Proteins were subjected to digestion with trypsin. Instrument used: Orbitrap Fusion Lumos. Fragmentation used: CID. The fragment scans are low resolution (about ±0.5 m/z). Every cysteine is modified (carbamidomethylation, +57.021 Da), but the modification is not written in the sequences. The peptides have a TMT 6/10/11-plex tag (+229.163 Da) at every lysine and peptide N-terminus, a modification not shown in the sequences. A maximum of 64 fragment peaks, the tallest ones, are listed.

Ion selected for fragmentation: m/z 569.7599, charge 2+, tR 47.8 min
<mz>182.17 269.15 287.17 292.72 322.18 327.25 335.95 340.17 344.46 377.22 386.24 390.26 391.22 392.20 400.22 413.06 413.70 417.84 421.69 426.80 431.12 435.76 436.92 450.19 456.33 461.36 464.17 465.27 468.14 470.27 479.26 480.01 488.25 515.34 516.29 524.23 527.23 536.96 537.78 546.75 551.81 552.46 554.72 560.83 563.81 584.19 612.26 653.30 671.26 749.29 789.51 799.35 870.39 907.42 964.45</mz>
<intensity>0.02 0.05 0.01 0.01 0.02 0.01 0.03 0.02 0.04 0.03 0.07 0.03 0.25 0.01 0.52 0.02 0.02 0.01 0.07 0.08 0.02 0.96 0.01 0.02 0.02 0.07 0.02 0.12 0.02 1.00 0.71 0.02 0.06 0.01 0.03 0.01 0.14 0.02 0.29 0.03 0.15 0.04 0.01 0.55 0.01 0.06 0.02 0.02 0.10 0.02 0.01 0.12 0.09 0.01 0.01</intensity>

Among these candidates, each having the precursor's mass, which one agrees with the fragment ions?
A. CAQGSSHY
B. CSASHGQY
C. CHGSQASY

Answer: C
The b and y ion matches total 5 for A, 5 for B and 16 for C.

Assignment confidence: near certain
Fragment annotation: y1+ = 182.17, y2+ = 269.15, y3+ = 340.17, b1+ = 390.26, b5-H2O++ = 391.22, b5++ = 400.22, b6++ = 435.76, y4-H2O+ = 450.19, b7-H2O++ = 470.27, b7++ = 479.26, b2+ = 527.23, precursor-H2O++ = 560.83, b3+ = 584.19, b4+ = 671.26, b5+ = 799.35, b6+ = 870.39